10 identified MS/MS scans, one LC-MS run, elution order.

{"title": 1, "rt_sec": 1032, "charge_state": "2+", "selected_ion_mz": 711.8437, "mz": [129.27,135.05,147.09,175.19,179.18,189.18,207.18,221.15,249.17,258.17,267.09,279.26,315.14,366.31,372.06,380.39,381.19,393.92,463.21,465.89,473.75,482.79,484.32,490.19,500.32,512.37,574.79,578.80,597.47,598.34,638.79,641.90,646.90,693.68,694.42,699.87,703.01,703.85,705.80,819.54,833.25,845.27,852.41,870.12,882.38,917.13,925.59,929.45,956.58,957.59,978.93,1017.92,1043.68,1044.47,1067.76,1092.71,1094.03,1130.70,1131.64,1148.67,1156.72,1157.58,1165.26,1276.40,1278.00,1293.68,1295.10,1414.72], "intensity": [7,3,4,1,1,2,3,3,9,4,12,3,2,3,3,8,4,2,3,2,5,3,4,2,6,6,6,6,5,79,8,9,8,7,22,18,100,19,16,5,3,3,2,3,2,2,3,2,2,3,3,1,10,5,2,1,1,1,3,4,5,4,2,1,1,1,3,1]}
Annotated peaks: y1 (147.09) | y7 (819.54) | y8 (956.58) | y9 (1043.68) | y10 (1156.72) | b2 (267.09) | b3 (380.39) | b10 (1148.67) | y1-H2O (129.27) | y2-NH3 (258.17) | b2-H2O (249.17) | b10-H2O (1130.70) | b10-NH3 (1131.64) | parent-H2O++ (703.01) | y10 isotope (1157.58)
Putative IDs:
- EHISHVENAMQK (near certain)
Mass error: +0.5 ppm
Stretches of unproven order: E1-H2, V6-M10

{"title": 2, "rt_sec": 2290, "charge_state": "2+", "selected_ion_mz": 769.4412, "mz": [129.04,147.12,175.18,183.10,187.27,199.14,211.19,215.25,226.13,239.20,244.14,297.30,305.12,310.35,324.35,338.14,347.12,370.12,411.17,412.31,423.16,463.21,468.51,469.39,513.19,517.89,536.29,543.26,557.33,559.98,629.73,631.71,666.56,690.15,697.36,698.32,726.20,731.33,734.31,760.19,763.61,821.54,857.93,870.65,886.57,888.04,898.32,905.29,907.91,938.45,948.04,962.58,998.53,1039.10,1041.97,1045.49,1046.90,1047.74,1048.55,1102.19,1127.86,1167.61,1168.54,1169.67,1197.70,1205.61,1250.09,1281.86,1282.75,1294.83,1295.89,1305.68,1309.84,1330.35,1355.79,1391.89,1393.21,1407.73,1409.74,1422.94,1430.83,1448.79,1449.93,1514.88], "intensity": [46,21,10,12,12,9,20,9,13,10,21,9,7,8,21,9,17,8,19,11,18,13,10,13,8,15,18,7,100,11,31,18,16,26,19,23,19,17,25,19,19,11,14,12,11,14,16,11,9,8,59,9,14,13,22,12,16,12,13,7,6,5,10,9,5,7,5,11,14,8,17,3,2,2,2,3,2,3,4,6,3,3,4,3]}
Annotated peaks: y1 (147.12) | y2 (244.14) | y4 (469.39) | y7 (734.31) | y8 (821.54) | y8++ (411.17) | y11 (1168.54) | y12 (1281.86) | y13 (1409.74) | b3 (370.12) | b9 (998.53) | b12 (1294.83) | y1-H2O (129.04) | y2-H2O (226.13) | b2-H2O (239.20) | y11 isotope (1169.67)
Putative IDs:
- KQLSFISPPAPQPK (very likely)
Mass error: +0.9 ppm
Stretches of unproven order: S4-I6, P11-Q12

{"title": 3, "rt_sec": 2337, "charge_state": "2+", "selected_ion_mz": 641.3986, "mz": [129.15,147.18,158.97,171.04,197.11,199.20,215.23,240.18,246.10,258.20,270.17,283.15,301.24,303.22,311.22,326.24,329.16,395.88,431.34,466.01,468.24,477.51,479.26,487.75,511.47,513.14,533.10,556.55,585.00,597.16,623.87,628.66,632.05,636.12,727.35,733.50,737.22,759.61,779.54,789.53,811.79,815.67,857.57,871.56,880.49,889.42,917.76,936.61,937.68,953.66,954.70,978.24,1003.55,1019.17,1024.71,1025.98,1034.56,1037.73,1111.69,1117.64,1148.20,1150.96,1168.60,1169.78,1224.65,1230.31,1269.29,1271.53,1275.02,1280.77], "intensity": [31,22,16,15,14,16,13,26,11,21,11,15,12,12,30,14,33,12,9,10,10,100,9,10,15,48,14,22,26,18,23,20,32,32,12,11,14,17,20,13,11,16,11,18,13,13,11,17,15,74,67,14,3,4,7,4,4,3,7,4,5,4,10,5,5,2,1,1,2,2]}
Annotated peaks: y1 (147.18) | y2 (303.22) | y8 (953.66) | y8++ (477.51) | y9 (1024.71) | y9++ (513.14) | y10 (1111.69) | y10++ (556.55) | y11 (1168.60) | y11++ (585.00) | b2 (171.04) | b3 (258.20) | b4 (329.16) | b9 (880.49) | y1-H2O (129.15) | y8-NH3 (936.61) | b3-H2O (240.18) | b4-H2O (311.22) | b11-H2O (1117.64) | a4 (301.24) | parent-H2O++ (632.05) | y11 isotope (1169.78)
Putative IDs:
- LGSAPEVLLVRK (near certain)
Mass error: +0.8 ppm
Stretches of unproven order: P5-L9

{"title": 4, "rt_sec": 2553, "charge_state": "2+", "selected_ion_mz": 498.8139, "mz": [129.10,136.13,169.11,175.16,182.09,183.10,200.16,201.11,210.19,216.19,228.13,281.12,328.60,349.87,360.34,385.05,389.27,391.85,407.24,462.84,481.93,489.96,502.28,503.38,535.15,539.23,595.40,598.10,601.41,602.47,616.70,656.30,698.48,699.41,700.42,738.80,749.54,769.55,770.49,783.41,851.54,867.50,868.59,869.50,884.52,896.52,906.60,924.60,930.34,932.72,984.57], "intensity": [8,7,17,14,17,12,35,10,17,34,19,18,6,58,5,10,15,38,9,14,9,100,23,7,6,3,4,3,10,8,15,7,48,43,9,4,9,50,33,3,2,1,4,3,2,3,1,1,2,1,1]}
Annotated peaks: y1 (175.16) | y3 (389.27) | y4 (502.28) | y5 (601.41) | y6 (698.48) | y6++ (349.87) | y7 (769.55) | y8 (868.59) | b2 (228.13) | y8-NH3 (851.54) | b2-H2O (210.19) | b3-H2O (281.12) | a2 (200.16) | parent-H2O++ (489.96) | y4 isotope (503.38)
Putative IDs:
- QVAPVLLTR (near certain)
Mass error: +0.5 ppm
Stretches of unproven order: L7-T8

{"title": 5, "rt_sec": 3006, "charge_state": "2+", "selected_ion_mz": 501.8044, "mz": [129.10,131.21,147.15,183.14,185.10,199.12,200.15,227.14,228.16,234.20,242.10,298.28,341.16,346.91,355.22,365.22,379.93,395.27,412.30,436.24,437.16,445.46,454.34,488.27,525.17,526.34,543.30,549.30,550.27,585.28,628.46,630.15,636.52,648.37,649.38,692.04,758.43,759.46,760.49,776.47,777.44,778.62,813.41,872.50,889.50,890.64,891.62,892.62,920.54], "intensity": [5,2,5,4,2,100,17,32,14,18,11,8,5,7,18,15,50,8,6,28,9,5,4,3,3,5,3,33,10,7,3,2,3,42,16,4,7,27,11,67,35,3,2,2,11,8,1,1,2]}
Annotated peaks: y1 (147.15) | y2 (234.20) | y3 (365.22) | y4 (436.24) | y5 (549.30) | y6 (648.37) | y7 (776.47) | y8 (889.50) | y8++ (445.46) | b2 (227.14) | b3 (355.22) | b4 (454.34) | y1-H2O (129.10) | y7-H2O (758.43) | y7-NH3 (759.46) | y7-H2O++ (379.93) | y8-NH3 (872.50) | a2 (199.12) | y4 isotope (437.16) | y5 isotope (550.27) | y6 isotope (649.38) | y7-NH3 isotope (760.49) | y7 isotope (777.44)
Putative IDs:
- LLQVIAMSK (near certain)
Mass error: -0.1 ppm
Stretches of unproven order: none

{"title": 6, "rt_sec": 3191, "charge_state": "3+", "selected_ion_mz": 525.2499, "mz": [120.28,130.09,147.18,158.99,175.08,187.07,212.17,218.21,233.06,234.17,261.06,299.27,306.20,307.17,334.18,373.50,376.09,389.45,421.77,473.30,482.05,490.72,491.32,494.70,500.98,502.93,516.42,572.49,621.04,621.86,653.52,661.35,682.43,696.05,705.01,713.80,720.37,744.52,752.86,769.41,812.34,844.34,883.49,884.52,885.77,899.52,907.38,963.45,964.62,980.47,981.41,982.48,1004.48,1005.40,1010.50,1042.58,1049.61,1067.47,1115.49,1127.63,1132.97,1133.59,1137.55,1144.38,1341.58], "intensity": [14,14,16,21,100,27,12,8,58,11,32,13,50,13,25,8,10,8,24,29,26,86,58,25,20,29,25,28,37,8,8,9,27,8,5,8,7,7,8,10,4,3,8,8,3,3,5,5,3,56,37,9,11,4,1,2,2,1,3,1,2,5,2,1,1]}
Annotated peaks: y1 (175.08) | y5 (682.43) | y6 (769.41) | y7 (883.49) | y8 (980.47) | y8++ (490.72) | y9++ (572.49) | y10++ (621.04) | y11++ (713.80) | b2 (334.18) | y8-NH3 (963.45) | y11-H2O++ (705.01) | a2 (306.20) | y6-H2O++ or y9-H2O+++ (376.09) | immonium W (158.99) | y8-NH3 isotope (964.62) | y8 isotope (981.41)
Putative IDs:
- FWPYPNSPSWHR (near certain)
Mass error: +1.0 ppm
Stretches of unproven order: P8-H11

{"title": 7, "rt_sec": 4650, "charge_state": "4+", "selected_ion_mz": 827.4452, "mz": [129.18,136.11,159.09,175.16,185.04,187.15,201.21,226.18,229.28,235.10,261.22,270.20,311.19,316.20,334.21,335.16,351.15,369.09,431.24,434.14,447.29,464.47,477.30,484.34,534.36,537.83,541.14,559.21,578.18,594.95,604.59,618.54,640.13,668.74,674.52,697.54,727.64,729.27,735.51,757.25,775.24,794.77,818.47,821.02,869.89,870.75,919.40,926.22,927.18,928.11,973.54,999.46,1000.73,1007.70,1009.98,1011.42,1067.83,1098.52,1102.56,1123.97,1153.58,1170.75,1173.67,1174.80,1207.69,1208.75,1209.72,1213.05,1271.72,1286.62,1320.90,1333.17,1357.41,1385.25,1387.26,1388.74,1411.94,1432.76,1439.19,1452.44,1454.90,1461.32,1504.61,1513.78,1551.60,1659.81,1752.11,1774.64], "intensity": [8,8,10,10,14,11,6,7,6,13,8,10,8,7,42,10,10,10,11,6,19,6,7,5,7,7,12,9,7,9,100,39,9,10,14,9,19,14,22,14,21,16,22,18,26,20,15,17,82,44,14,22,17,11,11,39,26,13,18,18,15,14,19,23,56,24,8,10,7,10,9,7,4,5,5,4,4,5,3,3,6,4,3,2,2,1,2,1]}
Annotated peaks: y3 (431.24) | y6 (757.25) | y8 (973.54) | y10 (1173.67) | y11 (1286.62) | y13 (1454.90) | b8++ (534.36) | b14++ (869.89) | b15++ (927.18) | b15+++ (618.54) | b17++ (1011.42) | b17+++ (674.52) | b23++ (1333.17) | b25++ (1439.19) | y1-H2O (129.18) | b18++ or b8 (1067.83) | b19-NH3++ or b19-H2O++ (1102.56) | immonium Y (136.11)
Putative IDs:
- HRELYLRVELSDVQNPAISITDNVLHFK (very likely)
Mass error: -0.1 ppm
Stretches of unproven order: H1-V8, E9-Q14, P16-A17, S19-I20, T21-D22, V24-L25, H26-K28

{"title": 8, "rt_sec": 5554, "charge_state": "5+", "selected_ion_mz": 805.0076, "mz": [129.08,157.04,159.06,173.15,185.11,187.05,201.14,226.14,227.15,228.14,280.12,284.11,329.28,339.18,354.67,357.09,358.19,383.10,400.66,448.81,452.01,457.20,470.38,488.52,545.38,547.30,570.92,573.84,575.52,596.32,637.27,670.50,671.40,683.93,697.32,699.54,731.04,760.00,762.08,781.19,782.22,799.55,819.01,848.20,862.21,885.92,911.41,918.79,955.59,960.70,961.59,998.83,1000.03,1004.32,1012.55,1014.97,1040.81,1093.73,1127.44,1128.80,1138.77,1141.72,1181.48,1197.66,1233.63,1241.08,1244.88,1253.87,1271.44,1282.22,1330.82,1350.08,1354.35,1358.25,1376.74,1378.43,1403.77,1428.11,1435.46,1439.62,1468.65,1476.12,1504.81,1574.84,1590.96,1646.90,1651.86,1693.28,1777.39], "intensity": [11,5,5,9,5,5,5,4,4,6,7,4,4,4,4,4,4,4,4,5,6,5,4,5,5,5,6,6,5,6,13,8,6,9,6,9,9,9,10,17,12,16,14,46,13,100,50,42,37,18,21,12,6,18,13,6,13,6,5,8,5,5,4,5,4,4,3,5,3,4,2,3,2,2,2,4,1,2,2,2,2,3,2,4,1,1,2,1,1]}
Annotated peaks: y4 (637.27) | y10++ (699.54) | y19+++ (781.19) | y20+++ (819.01) | y21++ (1271.44) | y21+++ (848.20) | y22+++ (885.92) | y23+++ (918.79) | y24+++ (961.59) | y25+++ (1004.32) | b2 (226.14) | b8++ (457.20) | b9 (1012.55) | b10++ (570.92) | b27++ (1504.81) | y24-H2O+++ or y24-NH3+++ (955.59) | immonium W (159.06)
Putative IDs:
- KPSETQELVQQVLSLATQDSDNPDLRDRGYIYWR (near certain)
Mass error: +1.0 ppm
Stretches of unproven order: K1-P2, S3-L8, A16-D24, L25-D27, R28-Y30, I31-R34

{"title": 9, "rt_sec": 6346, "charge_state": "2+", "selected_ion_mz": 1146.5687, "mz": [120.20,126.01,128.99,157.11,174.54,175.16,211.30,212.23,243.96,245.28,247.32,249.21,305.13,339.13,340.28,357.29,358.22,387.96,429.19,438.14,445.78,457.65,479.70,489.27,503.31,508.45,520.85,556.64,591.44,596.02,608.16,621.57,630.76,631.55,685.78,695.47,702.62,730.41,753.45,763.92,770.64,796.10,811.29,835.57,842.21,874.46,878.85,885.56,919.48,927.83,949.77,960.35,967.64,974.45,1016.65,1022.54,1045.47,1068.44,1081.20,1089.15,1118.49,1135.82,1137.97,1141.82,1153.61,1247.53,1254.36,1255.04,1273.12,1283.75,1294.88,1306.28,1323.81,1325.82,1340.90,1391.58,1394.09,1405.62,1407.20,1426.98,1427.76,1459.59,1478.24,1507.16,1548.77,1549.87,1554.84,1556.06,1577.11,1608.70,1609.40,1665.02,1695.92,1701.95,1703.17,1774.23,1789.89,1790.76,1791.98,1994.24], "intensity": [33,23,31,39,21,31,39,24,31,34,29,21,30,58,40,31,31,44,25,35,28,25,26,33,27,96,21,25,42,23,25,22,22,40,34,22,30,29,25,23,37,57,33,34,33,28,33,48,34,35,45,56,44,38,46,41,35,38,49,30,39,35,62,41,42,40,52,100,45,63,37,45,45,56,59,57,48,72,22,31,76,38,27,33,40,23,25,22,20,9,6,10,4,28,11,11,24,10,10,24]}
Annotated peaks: y1 (175.16) | y4 (508.45) | y5 (621.57) | y10 (1153.61) | y12 (1325.82) | y13 (1426.98) | y14 (1554.84) | y15 (1701.95) | b3 (357.29) | b5 (591.44) | b8 (967.64) | parent-H2O++ (1137.97) | immonium F (120.20)
Putative IDs:
- ENLFSFQTATTTMQAISVFR (near certain)
Mass error: -1.2 ppm
Stretches of unproven order: E1-L3, F4-S5, A9-T10, T11-A15, S17-F19

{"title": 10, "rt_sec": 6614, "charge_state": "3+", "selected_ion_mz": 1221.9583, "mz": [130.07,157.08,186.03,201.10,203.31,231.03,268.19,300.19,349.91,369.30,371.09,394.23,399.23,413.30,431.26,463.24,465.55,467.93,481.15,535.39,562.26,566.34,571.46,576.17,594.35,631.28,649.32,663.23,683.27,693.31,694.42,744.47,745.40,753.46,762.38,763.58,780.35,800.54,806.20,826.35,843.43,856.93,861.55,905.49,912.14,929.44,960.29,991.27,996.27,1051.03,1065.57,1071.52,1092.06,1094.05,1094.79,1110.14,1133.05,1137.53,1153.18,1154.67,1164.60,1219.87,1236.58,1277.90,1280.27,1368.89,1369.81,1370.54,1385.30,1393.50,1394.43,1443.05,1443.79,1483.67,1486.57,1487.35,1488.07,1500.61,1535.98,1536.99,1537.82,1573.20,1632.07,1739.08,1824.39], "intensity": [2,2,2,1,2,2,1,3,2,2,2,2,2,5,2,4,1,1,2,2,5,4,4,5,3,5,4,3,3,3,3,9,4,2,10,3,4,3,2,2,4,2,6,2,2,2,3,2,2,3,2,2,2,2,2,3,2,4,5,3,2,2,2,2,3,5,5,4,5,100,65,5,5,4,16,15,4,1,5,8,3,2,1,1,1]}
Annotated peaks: y5 (571.46) | y8 (800.54) | y10++ (535.39) | y13 (1368.89) | y14 (1483.67) | y24++ (1280.27) | y26++ (1393.50) | y27++ (1443.05) | y28++ (1486.57) | y29++ (1535.98) | b2 (231.03) | b3 (394.23) | b4 (481.15) | b5 (594.35) | b6 (693.31) | b7 (780.35) | b4-H2O (463.24) | b7-H2O (762.38) | b8-H2O (861.55) | a5 (566.34) | b7-H2O isotope (763.58) | y13 isotope (1369.81)
Putative IDs:
- MVYSLVSVPEGNDISSIFELDPTTLRGGDSLVPR (very likely)
Mass error: +0.8 ppm
Stretches of unproven order: M1-V2, P9-E10, G11-L20, P22-T24, L25-R26, G27-D29, S30-R34

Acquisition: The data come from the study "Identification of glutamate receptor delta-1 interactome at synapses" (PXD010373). The sample comes from Mus musculus. Synaptic membranes from P15 brains; IP with anti-GluD1 or rabbit IgG cross-linked to protein G magnetic beads; on-bead trypsin/LysC digestion, C18 StageTip; nanoLC C18 50 cm, 100 min gradient; Orbitrap Fusion, HCD, ion trap MS/MS. Sample conditions: strain: Swiss; material: brain synaptic membrane fraction; time: postnatal day 15; extract: immunoprecipitation, on-bead tryptic digest. enzyme=trypsin. How were the spectra acquired? On Orbitrap Fusion Lumos, using HCD. Fragment m/z values are accurate only to about 0.5.